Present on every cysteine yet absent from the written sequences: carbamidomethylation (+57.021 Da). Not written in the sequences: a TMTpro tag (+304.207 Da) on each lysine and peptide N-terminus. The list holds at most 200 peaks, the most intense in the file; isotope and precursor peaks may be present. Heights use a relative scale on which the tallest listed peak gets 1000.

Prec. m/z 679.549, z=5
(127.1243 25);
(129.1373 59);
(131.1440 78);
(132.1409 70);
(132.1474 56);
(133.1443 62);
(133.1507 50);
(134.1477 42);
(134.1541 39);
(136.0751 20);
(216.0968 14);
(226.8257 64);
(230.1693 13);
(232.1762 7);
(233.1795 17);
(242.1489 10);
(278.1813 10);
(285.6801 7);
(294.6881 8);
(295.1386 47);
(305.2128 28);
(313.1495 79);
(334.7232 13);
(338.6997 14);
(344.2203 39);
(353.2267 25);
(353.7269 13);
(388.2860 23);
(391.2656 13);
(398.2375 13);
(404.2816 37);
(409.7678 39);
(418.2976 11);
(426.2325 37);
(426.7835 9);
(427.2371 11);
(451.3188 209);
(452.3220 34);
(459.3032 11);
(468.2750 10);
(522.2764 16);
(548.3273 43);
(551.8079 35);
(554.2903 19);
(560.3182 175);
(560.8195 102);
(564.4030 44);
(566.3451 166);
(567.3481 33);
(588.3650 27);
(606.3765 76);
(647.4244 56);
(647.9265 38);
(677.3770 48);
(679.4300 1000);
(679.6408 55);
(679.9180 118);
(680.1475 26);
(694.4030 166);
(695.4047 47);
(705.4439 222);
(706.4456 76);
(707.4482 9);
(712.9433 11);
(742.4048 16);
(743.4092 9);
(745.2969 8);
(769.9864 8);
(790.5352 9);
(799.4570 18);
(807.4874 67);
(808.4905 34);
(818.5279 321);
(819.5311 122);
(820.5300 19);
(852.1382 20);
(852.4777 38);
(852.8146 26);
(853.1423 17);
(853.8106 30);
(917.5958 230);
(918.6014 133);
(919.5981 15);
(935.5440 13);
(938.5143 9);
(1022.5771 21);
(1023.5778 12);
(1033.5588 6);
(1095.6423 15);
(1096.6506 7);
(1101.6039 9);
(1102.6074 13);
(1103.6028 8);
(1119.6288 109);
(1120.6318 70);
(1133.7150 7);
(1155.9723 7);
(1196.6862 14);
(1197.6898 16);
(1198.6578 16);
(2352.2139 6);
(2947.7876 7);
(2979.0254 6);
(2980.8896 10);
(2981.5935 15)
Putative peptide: LHLIANEPGTYDGISASYSGPGFSGM[Oxidation]K (confidence 90%)
Mods: oxidation on M26
Molecular formula: C139[13C]14H235N33[15N]4O47S
Backbone bonds with an ion: 9 of 26
Residues whose order the peaks leave open: N6-E7, P8-G20, P21-F23, S24-M26
Labelled peaks: 127.1243 tag reporter, 129.1373 tag reporter, 131.1440 tag reporter, 132.1409 tag reporter, 132.1474 tag reporter, 133.1443 tag reporter, 133.1507 tag reporter, 134.1477 tag reporter, 134.1541 tag reporter, 136.0751 immonium Y, 278.1813 b2++, 305.2128 tag ion, 334.7232 b3++, 391.2656 b4++, 418.2976 b1, 426.7835 b5++, 451.3188 y1, 452.3220 y1 13C, 522.2764 y7++, 548.3273 b7++, 742.4048 y4, 743.4092 y4 13C, 1095.6423 b7, 1096.6506 b7 13C
Looks chimeric with: VTTVLVPSQLQDK (3+), giving 566.3451 y2, 606.3765 b3, 694.4030 y3, 705.4439 b4, 807.4874 y4, 818.5279 b5, 917.5958 b6, 935.5440 y5, 1022.5771 y6, 1119.6288 y7

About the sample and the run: Cleaved with trypsin. Instrument for these spectra: Orbitrap Fusion Lumos.